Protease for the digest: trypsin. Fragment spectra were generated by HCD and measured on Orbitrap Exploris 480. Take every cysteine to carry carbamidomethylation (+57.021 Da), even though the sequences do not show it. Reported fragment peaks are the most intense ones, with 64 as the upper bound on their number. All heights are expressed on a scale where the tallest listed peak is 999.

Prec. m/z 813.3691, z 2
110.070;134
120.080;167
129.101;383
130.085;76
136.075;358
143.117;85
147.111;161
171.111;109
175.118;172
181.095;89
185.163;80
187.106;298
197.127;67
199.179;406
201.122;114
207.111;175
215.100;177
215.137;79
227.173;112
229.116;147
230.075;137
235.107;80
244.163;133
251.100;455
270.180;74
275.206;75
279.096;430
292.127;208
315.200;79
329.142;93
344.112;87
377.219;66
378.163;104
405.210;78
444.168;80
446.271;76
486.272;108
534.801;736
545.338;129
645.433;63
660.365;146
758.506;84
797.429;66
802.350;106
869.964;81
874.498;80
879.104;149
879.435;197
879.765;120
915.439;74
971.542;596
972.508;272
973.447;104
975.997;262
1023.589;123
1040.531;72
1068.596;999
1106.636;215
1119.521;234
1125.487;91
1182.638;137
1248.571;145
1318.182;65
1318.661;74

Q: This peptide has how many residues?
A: 14 residues in total.

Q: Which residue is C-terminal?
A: K = lysine.

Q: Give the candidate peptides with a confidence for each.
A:
1) DYVEFGLNEEDAPK, 99%

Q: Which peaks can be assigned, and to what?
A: 147.111 y1 | 244.163 y2 | 315.200 y3 | 802.350 y7 | 915.439 y8 | 1119.521 y10 | 1248.571 y11 | 279.096 b2 | 378.163 b3 | 129.101 y1-H2O | 130.085 y1-NH3 | 251.100 a2 | 120.080 imm. F | 136.075 imm. Y
Probably co-isolated: DVNDNPPTLDVASLR [z=2] - 175.118 y1 | 215.100 b2 | 329.142 b3 | 444.168 b4 | 446.271 y4 | 545.338 y5 | 660.365 y6 | 971.542 y9 | 1068.596 y10 | 1182.638 y11